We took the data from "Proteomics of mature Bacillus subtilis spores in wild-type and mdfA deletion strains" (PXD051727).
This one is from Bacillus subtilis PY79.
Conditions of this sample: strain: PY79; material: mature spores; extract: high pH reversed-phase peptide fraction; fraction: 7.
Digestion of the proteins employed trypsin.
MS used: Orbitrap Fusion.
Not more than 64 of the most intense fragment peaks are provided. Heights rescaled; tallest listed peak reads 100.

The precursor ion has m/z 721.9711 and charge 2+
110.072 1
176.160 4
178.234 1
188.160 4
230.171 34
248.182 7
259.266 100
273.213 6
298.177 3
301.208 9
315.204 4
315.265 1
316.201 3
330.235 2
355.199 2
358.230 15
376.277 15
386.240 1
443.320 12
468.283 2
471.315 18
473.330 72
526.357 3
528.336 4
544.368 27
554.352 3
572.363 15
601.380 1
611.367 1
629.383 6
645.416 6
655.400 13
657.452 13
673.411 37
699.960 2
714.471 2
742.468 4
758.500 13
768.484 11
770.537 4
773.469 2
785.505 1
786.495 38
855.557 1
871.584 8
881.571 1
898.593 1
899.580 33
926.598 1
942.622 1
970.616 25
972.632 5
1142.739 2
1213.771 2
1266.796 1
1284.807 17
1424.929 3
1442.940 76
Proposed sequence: [TMT6plex]-AGLTTIIAPK[TMT6plex] [99%]
Modified residues: a TMT 6/10/11-plex tag on the N-terminus and a TMT 6/10/11-plex tag on K10
Elemental formula: C61[13C]8H121N13[15N]2O17
Calculated monoisotopic mass: 1441.9274 Da
Precursor error: +0.2 ppm
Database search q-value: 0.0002
Protein match: Lon protease 1 (lon1, P37945)
Taxon: Bacillus subtilis
Neutral mass: 1441.928 Da
Order not fixed by the main ion series: none
Matched peaks: 230.171 tag ion; 273.213 a1; 301.208 b1; 330.235 a2; 358.230 b2; 376.277 y1; 443.320 a3; 471.315 b3; 473.330 y2; 526.357 y3-H2O; 544.368 y3; 554.352 b4-H2O; 572.363 b4; 645.416 a5; 655.400 b5-H2O; 657.452 y4; 673.411 b5; 758.500 a6; 768.484 b6-H2O; 770.537 y5; 786.495 b6; 871.584 y6; 881.571 b7-H2O; 899.580 b7; 942.622 a8; 970.616 b8; 972.632 y7; 1142.739 y9; 1442.940 precursor